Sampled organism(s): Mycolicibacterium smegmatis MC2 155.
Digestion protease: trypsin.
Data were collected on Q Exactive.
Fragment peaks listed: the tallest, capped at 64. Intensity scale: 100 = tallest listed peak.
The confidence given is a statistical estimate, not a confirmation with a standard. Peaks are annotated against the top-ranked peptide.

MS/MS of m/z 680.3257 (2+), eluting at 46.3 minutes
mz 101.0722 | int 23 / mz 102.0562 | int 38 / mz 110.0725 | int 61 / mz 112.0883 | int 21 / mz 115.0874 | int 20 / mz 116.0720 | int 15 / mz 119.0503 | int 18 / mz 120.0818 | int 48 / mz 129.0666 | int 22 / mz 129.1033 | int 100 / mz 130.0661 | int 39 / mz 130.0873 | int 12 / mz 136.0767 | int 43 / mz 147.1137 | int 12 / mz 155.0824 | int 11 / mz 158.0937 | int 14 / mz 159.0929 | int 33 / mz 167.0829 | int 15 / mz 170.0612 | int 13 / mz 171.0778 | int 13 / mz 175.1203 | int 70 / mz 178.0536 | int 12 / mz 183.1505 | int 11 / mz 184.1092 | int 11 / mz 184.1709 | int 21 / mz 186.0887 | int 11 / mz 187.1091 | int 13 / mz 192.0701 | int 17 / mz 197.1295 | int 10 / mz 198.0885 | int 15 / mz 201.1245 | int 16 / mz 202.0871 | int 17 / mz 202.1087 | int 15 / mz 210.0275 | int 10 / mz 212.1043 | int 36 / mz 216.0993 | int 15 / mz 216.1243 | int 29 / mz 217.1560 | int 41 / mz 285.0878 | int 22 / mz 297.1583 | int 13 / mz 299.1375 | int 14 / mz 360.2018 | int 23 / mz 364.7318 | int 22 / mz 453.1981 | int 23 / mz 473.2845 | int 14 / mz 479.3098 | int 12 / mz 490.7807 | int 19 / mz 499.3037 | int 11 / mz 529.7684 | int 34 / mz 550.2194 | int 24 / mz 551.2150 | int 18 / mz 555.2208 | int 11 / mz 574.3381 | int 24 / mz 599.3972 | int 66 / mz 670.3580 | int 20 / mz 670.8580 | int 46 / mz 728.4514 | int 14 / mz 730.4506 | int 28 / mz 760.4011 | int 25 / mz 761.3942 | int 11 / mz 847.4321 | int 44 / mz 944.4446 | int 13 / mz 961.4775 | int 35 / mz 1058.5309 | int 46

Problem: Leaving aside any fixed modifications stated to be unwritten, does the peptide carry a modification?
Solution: The answer is no.

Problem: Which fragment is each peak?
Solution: y(1) 175.1203, y(10) 1058.5309, y(8) 847.4321, immonium E 102.0562, y(9) 961.4775, y(10)^2 529.7684, immonium W 159.0929, y(7) 760.4011, y(5) 574.3381, y(3) 360.2018, immonium Q 101.0722, immonium R-NH3 112.0883, y(4) 473.2845, PNS internal 299.1375, y(1)-NH3 158.0937, y(9)-NH3 944.4446

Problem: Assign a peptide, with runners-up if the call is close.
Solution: WDPNSGETIGQR, almost certain, 99%

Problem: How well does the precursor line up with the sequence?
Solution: The calculated m/z is 680.3180, so the error is +11.3 ppm.

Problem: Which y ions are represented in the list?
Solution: y1, y3, y4, y5, y7, y8, y9 and y10.

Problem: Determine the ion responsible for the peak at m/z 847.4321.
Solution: Peak at m/z 847.4321, assigned y(8): the last 8 residues (SGETIGQR), charge 1+.

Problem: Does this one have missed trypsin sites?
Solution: It has none.